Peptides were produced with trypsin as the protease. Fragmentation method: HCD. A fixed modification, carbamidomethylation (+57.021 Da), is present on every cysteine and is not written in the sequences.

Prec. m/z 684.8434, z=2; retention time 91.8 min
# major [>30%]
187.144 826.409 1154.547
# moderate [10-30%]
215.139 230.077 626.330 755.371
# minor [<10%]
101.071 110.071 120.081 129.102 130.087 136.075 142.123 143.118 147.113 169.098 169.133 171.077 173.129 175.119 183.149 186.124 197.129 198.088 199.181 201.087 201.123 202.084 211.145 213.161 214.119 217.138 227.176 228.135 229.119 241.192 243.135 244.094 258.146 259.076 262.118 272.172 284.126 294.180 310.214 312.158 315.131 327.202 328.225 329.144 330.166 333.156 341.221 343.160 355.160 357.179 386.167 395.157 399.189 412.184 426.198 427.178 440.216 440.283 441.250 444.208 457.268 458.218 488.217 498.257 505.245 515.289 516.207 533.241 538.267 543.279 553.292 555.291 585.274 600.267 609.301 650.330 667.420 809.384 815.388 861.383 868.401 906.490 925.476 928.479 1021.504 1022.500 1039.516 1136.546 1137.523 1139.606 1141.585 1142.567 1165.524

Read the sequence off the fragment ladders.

The 2+ precursor at m/z 684.8434 corresponds to a neutral mass of 1367.672 Da.

y-ion ladder, read starting at the C-terminus, from H2O plus a proton (19.018):
y1 147.113: +128.095 = K
y2 294.180: +147.067 = F
y3 441.250: +147.070 = F
y4 555.291: +114.041 = N
y5 626.330: +71.039 = A
y6 755.371: +129.041 = E
y7 826.409: +71.038 = A
y8 925.476: +99.067 = V
y9 1039.516: +114.040 = N
y10 1154.547: +115.031 = D
Step from the last y ion to MH+: 214.13 = perhaps L/I + T (order unknown)

b ladder as read from the N-terminus, with a proton (1.007) as the base:
b2 215.139: +214.132 = perhaps L/I + T (order unknown)
b3 330.166: +115.027 = D
b4 444.208: +114.042 = N
b5 543.279: +99.071 = V

These steps get as far as <214.132>DNVAEANFFK, leaving the gaps open.

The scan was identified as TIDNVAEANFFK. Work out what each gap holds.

214.132 Da is TI, whose residues add up to 214.132.
The peptide's calculated mass is 1367.672 Da.

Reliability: secure
Ion assignments:
imm. F	120.081
y1-H2O	129.102
y1-NH3	130.087
y1	147.113
internal-NV-CO	186.124
a2	187.144
b2-H2O	197.129
internal-AE	201.087
internal-ID-CO	201.123
internal-DN-CO	202.084
internal-NV	214.119
b2	215.139
internal-ID	229.119
internal-DN	230.077
internal-NF	262.118
y2	294.180
b3-H2O	312.158
internal-EAN	315.131
internal-DNV	329.144
b3	330.166
internal-ANF	333.156
internal-IDN	343.160
internal-AEAN	386.167
b4-H2O	426.198
b4-NH3	427.178
y3	441.250
b4	444.208
y4-NH3	538.267
b5	543.279
y4	555.291
y5-NH3	609.301
y5	626.330
y6	755.371
y7-NH3	809.384
y7	826.409
y8	925.476
y9-H2O	1021.504
y9-NH3	1022.500
y9	1039.516
y10-H2O	1136.546
y10-NH3	1137.523
y10	1154.547